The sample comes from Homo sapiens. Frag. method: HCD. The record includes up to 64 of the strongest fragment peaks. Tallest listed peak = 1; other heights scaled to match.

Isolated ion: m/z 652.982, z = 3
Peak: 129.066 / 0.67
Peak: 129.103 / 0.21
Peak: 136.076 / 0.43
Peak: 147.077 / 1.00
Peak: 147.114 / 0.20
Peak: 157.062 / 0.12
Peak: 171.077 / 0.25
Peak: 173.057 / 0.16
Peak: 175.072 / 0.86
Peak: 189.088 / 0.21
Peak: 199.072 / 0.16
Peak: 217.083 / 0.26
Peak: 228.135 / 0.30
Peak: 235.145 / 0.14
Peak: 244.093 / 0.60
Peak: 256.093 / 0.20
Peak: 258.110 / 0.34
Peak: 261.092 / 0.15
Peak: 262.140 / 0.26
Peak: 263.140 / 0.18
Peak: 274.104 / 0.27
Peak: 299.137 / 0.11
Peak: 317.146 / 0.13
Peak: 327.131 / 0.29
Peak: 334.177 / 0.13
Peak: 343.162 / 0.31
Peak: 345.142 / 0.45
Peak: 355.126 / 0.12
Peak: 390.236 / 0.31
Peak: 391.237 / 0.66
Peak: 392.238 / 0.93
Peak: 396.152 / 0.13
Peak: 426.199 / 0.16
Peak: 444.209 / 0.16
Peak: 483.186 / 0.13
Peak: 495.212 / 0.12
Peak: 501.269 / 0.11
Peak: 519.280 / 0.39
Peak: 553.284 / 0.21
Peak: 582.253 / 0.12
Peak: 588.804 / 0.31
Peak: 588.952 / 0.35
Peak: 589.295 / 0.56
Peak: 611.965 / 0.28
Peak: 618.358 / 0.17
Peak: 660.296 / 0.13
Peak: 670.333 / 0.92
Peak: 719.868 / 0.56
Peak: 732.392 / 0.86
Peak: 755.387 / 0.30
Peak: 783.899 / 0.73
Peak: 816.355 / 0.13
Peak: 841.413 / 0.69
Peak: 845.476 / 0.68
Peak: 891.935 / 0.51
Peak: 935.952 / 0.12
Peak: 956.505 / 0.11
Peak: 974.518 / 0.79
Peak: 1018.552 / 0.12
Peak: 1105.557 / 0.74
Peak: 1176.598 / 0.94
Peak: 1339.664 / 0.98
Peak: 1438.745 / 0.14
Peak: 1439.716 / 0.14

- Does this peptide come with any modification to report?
  No modifications to list.

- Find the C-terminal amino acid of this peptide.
  Lysine (K).

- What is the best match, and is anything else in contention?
  SSTDGAVYAMEINVEKDK
Certainty: confident

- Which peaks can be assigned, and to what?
  - 147.114: y1
- 262.140: y2
- 390.236: y3
- 519.280: y4
- 732.392: y6
- 845.476: y7
- 974.518: y8
- 1105.557: y9
- 553.284: y9++
- 1176.598: y10
- 588.804: y10++
- 1339.664: y11
- 670.333: y11++
- 719.868: y12++
- 755.387: y13++
- 783.899: y14++
- 841.413: y15++
- 891.935: y16++
- 175.072: b2
- 129.103: y1-H2O
- 501.269: y4-H2O
- 956.505: y8-H2O
- 157.062: b2-H2O
- 258.110: b3-H2O
- 147.077: a2
- 129.066: internal-GA
- 171.077: internal-ST-H2O
- 173.057: internal-DG
- 189.088: internal-ST
- 199.072: internal-TD-H2O
- 217.083: internal-TD
- 228.135: internal-IN
- 235.145: internal-VY-CO
- 244.093: internal-DGA
- 256.093: internal-TDG-H2O
- 261.092: internal-ME
- 263.140: internal-VY
- 274.104: internal-TDG
- 334.177: internal-AVY
- 343.162: internal-NVE
- 345.142: internal-TDGA
- 136.076: Imm-Y

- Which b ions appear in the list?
  b2.

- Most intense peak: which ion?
  At m/z 147.077 the ion is a2, which denotes the first 2 residues (SS), charge 1+, minus CO.

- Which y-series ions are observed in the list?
  y1, y2, y3, y4, y6, y7, y8, y9, y10, y11, y12, y13, y14, y15 and y16.